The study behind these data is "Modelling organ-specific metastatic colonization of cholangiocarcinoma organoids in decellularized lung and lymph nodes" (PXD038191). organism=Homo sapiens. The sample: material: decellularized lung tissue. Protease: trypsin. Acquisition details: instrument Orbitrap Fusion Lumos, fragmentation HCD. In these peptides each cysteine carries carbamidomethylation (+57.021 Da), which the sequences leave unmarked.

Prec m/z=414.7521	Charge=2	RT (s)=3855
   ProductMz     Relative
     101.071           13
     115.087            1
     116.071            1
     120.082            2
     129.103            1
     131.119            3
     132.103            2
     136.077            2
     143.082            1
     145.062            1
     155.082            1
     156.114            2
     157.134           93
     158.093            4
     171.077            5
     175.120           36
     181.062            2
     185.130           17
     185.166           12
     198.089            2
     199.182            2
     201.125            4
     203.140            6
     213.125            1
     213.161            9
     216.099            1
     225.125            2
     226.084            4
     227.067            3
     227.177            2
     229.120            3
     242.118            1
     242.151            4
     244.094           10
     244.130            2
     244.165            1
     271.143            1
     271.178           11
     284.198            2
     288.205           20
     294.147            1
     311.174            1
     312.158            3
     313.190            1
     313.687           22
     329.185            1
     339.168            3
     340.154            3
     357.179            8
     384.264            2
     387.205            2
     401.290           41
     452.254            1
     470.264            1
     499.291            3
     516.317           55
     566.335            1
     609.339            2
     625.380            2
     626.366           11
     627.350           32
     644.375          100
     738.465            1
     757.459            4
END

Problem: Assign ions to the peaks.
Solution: 101.071 imm Q; 157.134 a2; 158.093 y1-NH3; 175.120 y1; 185.130 b2; 199.182 internal IL-CO; 201.125 internal DI-CO; 216.099 internal QD-CO; 227.177 internal IL; 229.120 internal DI; 242.151 internal LQ; 244.094 internal QD; 271.178 y2-NH3; 288.205 y2; 313.190 b3; 313.687 y5-H2O++; 357.179 internal LQD; 384.264 y3-NH3; 401.290 y3; 470.264 internal LQDI; 499.291 y4-NH3; 516.317 y4; 626.366 y5-H2O; 627.350 y5-NH3; 644.375 y5; 757.459 y6

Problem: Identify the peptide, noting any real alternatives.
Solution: ALQDILR, probability 0.99